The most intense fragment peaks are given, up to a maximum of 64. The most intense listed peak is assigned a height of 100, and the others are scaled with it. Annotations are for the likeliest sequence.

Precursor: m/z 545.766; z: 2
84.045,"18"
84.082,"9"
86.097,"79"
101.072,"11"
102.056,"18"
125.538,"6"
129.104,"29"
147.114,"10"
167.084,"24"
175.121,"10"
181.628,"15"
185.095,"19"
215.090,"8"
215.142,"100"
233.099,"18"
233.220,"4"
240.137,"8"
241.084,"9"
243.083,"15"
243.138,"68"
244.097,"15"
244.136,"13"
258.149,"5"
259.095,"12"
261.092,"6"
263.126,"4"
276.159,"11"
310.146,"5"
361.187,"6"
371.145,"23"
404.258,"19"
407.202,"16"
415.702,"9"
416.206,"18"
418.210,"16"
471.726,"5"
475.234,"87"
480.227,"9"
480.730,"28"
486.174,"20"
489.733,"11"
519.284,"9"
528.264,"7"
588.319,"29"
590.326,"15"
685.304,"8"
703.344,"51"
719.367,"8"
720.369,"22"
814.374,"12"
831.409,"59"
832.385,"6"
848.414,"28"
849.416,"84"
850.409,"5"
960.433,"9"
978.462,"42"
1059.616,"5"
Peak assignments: 147.114 -> y1, 276.159 -> y2, 404.258 -> y3, 519.284 -> y4, 590.326 -> y5, 719.367 -> y6, 848.414 -> y7, 243.138 -> b2, 129.104 -> y1-H2O, 258.149 -> y2-H2O, 415.702 -> y7-H2O^2, 960.433 -> y8-NH3, 480.227 -> y8-H2O^2, 215.142 -> a2, 84.045 -> imm. E-H2O, 84.082 -> imm. K-NH3, 86.097 -> imm. L/I, 102.056 -> imm. E
Call: LEEEADKEK, 99%
Modifications: none | Share of listed intensity explained: 37% | Cleavages seen: 7 of 8 | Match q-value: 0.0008 | Neutral mass: 1089.517 Da | Stretches of unproven order: L1-E2

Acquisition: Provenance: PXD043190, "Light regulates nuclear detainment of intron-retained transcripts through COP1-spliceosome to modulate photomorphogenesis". This sample is of Arabidopsis thaliana origin. The sample: genotype: DCS2 overexpression (YFP tag); treatment: immunoprecipitation bait DCS2 (YFP tag). enzyme=trypsin. MS/MS on Orbitrap Fusion, fragmentation by HCD.